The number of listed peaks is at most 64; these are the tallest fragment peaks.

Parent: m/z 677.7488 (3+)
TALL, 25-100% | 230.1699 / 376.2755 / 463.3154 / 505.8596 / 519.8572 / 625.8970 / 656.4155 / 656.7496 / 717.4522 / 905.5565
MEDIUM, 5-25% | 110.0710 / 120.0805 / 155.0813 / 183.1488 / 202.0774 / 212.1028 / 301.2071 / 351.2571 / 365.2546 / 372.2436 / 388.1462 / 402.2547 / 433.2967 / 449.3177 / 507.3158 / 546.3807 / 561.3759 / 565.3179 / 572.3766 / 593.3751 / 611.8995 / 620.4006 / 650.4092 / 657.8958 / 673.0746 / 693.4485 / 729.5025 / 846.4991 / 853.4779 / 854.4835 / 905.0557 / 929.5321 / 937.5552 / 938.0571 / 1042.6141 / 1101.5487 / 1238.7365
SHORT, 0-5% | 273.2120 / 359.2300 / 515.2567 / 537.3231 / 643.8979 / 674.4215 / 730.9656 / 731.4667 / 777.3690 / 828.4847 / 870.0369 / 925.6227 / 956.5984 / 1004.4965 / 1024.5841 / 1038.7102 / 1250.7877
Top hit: (tmt)-AAK(tmt)PVIM(ox)EPIMK(tmt)
Estimated probability: 0.99
Calculated monoisotopic mass: 2030.2241 Da
Matched intensity: 57%
Bond coverage: 10 of 11
Precursor neutral mass: 2030.225 Da
Fragment matches: 230.1699 [intact tag]; 273.2120 [a1]; 301.2071 [b1]; 359.2300 [y4^2+]; 365.2546 [b3^2+]; 372.2436 [b2]; 376.2755 [y1]; 463.3154 [b5^2+]; 507.3158 [y2]; 519.8572 [b6^2+]; 593.3751 [b7^2+]; 620.4006 [y3]; 656.4155 [precursor-64^3+]; 656.7496 [precursor-64^3+ iso1]; 657.8958 [b8^2+]; 717.4522 [y4]; 729.5025 [b3]; 828.4847 [b11^2+]; 846.4991 [y5]; 925.6227 [b5]; 929.5321 [y6-64]; 1038.7102 [b6]; 1042.6141 [y7-64]; 1238.7365 [y9-64]; 1250.7877 [b8-64]

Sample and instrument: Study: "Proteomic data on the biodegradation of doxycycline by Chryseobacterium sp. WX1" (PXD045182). The sample analysed here came from Chryseobacterium sp. P567. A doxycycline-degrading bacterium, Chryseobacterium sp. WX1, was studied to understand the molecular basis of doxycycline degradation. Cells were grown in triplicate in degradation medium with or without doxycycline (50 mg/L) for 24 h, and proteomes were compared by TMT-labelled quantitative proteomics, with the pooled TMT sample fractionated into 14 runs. Sample conditions: strain: WX1; material: cells; time: 24 h; medium: doxycycline degradation medium. The peptides come from proteins digested with trypsin. Recorded with HCD fragmentation (instrument: Orbitrap Exploris 480).